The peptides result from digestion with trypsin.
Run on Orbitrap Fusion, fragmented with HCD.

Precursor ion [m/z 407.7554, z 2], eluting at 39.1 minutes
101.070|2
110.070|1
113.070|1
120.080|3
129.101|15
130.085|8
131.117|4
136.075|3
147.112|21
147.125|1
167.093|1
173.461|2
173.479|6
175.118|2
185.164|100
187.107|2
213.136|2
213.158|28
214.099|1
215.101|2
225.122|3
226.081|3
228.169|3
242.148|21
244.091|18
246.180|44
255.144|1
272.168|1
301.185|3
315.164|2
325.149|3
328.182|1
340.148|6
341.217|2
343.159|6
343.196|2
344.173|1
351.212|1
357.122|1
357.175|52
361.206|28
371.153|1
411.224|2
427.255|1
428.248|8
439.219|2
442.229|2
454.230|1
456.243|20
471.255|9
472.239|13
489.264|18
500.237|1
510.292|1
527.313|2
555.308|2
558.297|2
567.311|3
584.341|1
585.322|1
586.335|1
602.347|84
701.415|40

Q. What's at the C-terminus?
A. Lysine, written K.

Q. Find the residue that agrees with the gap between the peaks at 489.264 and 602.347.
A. A gap of 113.083 fits leucine or isoleucine (L/I), residue mass 113.084.

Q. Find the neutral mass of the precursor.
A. M = (m/z − 1.00728) × 2 = 813.496 Da.

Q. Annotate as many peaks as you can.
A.
147.11  y1
246.18  y2
361.21  y3
489.26  y4
602.35  y5
701.42  y6
351.21  y6 2+
213.16  b2
129.10  y1-H2O
130.09  y1-NH3
228.17  y2-H2O
343.20  y3-H2O
471.26  y4-H2O
472.24  y4-NH3
584.34  y5-H2O
585.32  y5-NH3
185.16  a2
187.11  internal DV-CO
215.10  internal DV
242.15  internal LQ
244.09  internal QD
341.22  internal VLQ
343.16  internal QDV
357.18  internal LQD
456.24  internal VLQD
101.07  imm. Q

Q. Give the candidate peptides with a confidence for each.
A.
1. IVLQDVK (prob. 99%)

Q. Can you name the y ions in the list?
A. y1, y2, y3, y4, y5 and y6.

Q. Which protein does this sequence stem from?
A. ferroxidase (ROHU_016660, A0A498NJB5), residues 791 to 797 (shared; other genes: 11).

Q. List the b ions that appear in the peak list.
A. b2.

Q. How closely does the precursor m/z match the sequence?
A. The mass error is +0.3 ppm, as the calculated m/z is 407.7553.